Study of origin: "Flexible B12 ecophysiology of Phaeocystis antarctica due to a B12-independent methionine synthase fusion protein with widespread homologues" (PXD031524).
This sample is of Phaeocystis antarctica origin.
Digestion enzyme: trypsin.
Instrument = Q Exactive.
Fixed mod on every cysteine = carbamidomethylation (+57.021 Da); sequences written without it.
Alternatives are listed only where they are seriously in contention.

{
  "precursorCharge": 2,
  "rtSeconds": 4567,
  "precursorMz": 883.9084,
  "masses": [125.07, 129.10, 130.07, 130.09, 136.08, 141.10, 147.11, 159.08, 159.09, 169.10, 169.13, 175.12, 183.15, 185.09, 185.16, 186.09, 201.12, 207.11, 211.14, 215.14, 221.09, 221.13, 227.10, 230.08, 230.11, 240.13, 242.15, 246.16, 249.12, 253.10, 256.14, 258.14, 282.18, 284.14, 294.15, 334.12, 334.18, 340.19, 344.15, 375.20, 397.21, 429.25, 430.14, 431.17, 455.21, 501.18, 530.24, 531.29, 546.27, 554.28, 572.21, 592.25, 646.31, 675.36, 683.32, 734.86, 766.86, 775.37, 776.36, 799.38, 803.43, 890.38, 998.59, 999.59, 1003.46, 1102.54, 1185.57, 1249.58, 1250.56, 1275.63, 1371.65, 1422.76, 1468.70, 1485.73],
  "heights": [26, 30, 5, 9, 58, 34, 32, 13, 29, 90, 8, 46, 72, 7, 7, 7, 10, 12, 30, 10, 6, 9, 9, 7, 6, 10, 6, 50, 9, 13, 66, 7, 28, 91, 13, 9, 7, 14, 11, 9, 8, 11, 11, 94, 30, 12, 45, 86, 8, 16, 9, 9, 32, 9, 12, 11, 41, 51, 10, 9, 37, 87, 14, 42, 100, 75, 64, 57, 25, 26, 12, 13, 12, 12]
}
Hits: {"YAPWM(+15.99)VIDEDGVEAR": "99%"}
Elemental formula: C78H115N19O26S | Theoretical neutral mass: 1765.7981 Da | Mass error: +2.3 ppm | Matched intensity: 49% | Backbone bonds with an ion: 11 of 14 | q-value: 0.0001 | From protein: Uncharacterized protein (PANT1444_LOCUS4913, A0A7S0E9M0) | Measured neutral mass: 1765.802 Da | Order taken from the database: Y1-A2, P3-W4, G11-V12
Labelled peaks:
  136.08 imm(Y)
  159.09 imm(W)
  175.12 y1
  207.11 a2
  246.16 y2
  375.20 y3
  431.17 internal PWM(+15.99)
  530.24 internal PWM(+15.99)V
  531.29 y5
  546.27 internal WM(+15.99)VI
  646.31 y6
  734.86 y13-CH4SO^2
  766.86 y13^2
  775.37 y7
  890.38 y8
  1003.46 y9
  1102.54 y10
  1185.57 y11-CH4SO
  1249.58 y11
  1371.65 y12-CH4SO
  1468.70 y13-CH4SO